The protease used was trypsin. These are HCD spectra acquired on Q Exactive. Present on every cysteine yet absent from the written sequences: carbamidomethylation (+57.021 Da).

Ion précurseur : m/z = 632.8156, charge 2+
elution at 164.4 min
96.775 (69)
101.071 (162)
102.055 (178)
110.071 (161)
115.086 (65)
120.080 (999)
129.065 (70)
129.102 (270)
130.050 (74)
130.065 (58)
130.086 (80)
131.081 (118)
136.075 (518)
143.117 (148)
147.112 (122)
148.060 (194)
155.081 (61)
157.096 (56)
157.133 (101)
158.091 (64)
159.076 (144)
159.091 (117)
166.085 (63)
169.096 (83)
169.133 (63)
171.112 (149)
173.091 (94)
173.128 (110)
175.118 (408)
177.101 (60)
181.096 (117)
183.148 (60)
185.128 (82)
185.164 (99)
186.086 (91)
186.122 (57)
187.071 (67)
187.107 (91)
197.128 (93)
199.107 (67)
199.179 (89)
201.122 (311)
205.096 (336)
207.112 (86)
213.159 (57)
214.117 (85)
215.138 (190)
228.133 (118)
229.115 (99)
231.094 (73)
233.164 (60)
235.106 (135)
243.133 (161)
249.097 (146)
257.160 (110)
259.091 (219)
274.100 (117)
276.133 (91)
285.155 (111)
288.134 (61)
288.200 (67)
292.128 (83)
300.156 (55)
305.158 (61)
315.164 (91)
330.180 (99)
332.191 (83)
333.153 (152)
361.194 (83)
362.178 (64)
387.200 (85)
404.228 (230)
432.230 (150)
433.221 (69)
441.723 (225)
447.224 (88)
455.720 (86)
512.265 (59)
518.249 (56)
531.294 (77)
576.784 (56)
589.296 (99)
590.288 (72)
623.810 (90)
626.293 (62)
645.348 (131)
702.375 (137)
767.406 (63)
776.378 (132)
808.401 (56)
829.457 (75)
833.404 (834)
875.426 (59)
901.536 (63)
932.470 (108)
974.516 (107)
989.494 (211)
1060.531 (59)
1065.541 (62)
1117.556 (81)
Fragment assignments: imm F = 120.080; y1-NH3+ = 158.091; imm W = 159.091; y1+ = 175.118; a2+ = 177.101; int. GAG = 186.086; b2+ = 205.096; int. GVG = 214.117; int. AGV = 228.133; b3+ = 276.133; int. NVA = 285.155; int. VGM = 288.134; a4+ = 305.158; b4+ = 333.153; y2+ = 361.194; a5+ = 404.228; b5+ = 432.230; y4+ = 531.294; precursor-H2O++ = 623.810; y5+ = 645.348; y6+ = 776.378; b9+ = 833.404; y8+ = 932.470; y9+ = 989.494; y10+ = 1060.531; y11+ = 1117.556
Leading candidate: FGAGVGMNVAWR, 99%
Modified residues: none | Calculated mass: 1263.6183 Da | Matched intensity: 38% | Bond coverage: 11 of 11 | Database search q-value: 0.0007 | Neutral mass: 1263.617 Da | Order taken from the database: none